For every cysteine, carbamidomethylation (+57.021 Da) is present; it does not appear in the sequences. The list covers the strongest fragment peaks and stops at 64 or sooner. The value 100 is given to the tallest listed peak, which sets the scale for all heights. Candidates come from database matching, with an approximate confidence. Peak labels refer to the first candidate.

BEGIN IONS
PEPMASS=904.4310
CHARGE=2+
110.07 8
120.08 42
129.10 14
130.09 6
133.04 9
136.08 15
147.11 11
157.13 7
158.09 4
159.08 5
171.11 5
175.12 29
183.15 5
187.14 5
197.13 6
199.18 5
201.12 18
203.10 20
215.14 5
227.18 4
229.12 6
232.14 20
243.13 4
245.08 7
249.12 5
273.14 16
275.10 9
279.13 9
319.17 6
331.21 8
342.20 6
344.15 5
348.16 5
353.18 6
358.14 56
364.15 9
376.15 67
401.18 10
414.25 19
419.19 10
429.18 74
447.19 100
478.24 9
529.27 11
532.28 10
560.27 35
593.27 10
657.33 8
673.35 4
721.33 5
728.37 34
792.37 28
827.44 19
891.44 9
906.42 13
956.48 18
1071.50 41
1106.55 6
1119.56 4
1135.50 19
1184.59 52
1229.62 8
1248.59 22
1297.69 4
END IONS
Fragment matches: y1 +R (175.12); y2 +G (232.14); y3 +V (331.21); y4 +M(+15.99) (478.24); y5 +D (593.27); y6 +Q (721.33); y7 +A (792.37); y8 +V (891.44); y10 +DE (1135.50); y11 +L (1248.59); b2 +(-17.03)-QY (275.10); b3 +T (376.15); b4 +A (447.19); b5 +I (560.27); b6 +L (673.35); y1-NH3 (158.09); y4-CH4SO (414.25); y5-CH4SO (529.27); y6-CH4SO (657.33); y7-CH4SO (728.37); y9-CH4SO (956.48); y10-CH4SO (1071.50); y11-CH4SO (1184.59); b3-H2O (358.14); b4-H2O (429.18); a3 (348.16); a4 (419.19); a5 (532.28); internal VA (171.11); internal IL-CO (199.18); internal LD-CO (201.12); internal IL (227.18); internal LD (229.12); internal DE (245.08); internal ILD (342.20); Imm-Y (136.08)
What it could be: {"(-17.03)-QYTAILDEVAQDM(+15.99)VGR": 0.99}
Precursor mass error: +0.9 ppm; Intensity explained: 75%; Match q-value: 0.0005; Measured neutral mass: 1806.847 Da

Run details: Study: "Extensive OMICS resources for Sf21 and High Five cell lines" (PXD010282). Species in the dataset: Spodoptera frugiperda and Trichoplusia ni. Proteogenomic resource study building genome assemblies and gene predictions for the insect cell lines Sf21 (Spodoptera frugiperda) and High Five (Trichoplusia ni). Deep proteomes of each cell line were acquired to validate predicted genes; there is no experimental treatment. Recorded for this sample: strain: Sf21; material: cells; extract: tryptic peptides, high pH reversed-phase prefractionated; method: MaxQuant Andromeda peak list, HCD FTMS. Enzyme: trypsin. These are deconvoluted peaks, so an ion of higher charge, the precursor included, can appear at its 1+ m/z.